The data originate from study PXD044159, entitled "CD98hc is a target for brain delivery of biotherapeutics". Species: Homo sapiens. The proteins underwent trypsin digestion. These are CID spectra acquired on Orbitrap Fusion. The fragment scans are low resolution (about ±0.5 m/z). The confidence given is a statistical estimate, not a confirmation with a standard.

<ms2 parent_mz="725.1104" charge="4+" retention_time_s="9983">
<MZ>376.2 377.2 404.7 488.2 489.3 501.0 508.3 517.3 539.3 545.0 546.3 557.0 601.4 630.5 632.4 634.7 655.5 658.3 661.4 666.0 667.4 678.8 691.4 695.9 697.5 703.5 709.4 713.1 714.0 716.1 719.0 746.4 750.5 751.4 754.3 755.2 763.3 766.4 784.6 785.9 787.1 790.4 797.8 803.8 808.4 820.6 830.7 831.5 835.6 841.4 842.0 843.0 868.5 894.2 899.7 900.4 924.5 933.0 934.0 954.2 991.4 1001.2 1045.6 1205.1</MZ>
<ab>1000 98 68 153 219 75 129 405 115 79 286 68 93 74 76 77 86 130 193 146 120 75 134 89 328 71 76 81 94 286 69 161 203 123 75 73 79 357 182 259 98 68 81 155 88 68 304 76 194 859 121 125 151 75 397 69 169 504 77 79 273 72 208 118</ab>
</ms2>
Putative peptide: (tmt)-C(cam)IEMGGNPLENSGFEPGAFDGLK(tmt)
ID confidence: confident
Could also be: none close
Calculated mass: 2896.4141 Da | Bond coverage: 14 of 22 | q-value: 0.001 | Protein: Biglycan (BGN, P21810) | Species: Homo sapiens | Termini: one end was not made by the enzyme | Order not fixed by the main ion series: C1-E3, G5-N7, P8-L9, N11-S12, P16-A18
Fragment matches:
376.2,y1
377.2,y1 13C
404.7,y5++
489.3,y2
517.3,y8++
546.3,y3
601.4,b9++
632.4,b3
655.5,y10++
661.4,y4
714.0,b11-H2O++
763.3,b4
766.4,b12++
784.6,y13++
785.9,b13-H2O++
790.4,y5-H2O
808.4,y5
868.5,b14++
933.0,b15++
954.2,y16++
991.4,b7
1045.6,b18++
1205.1,b21++